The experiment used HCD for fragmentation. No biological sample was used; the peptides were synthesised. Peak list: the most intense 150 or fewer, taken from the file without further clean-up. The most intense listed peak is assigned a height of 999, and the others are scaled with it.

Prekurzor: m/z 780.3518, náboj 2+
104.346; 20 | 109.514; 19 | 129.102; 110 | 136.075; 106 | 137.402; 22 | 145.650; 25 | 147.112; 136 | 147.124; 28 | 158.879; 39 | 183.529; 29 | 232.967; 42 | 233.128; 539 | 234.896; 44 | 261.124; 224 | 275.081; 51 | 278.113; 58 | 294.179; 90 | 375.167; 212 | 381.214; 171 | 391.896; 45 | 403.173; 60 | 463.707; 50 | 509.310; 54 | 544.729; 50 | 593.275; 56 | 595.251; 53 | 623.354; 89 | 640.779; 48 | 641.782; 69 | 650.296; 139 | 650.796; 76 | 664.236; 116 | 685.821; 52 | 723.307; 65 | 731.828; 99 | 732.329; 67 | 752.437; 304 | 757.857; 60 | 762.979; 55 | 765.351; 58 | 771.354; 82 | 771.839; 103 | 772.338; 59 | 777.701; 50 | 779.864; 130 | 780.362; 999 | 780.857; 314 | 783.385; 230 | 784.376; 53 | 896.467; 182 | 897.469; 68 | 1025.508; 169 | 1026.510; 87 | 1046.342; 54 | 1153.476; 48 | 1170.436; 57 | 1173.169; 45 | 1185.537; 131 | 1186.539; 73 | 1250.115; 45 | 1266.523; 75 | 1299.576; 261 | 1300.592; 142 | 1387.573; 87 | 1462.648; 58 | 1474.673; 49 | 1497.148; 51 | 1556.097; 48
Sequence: PYNC(cam)EIC(cam)NKSFK
P(correct): 99%
Alternative assignments: none found
Chemical formula: C67H102N18O21S2 | Calculated mass: 1558.6908 Da | Error: -1.1 ppm | Intensity explained: 56% | Measured neutral mass: 1558.689 Da | Stretches of unproven order: none
Peak annotations: y1 147.112 | y2 294.179 | y3 381.214 | y4 509.310 | y5 623.354 | y6 783.385 | y7 896.467 | y8 1025.508 | y9 1185.537 | y9++ 593.275 | y10 1299.576 | y10++ 650.296 | y11 1462.648 | y11++ 731.828 | b2 261.124 | b3 375.167 | b5 664.236 | b10 1266.523 | y1-H2O 129.102 | y10-NH3++ 641.782 | y11-NH3++ 723.307 | a2 233.128 | p-H2O++ 771.354 | p-NH3++ 771.839 | NC(cam) internal 275.081 | YN internal 278.113 | imm. Y 136.075 | y10++ 13C 650.796 | y11++ 13C 732.329 | p-NH3++ 13C 772.338 | y7 13C 897.469 | y8 13C 1026.510 | y9 13C 1186.539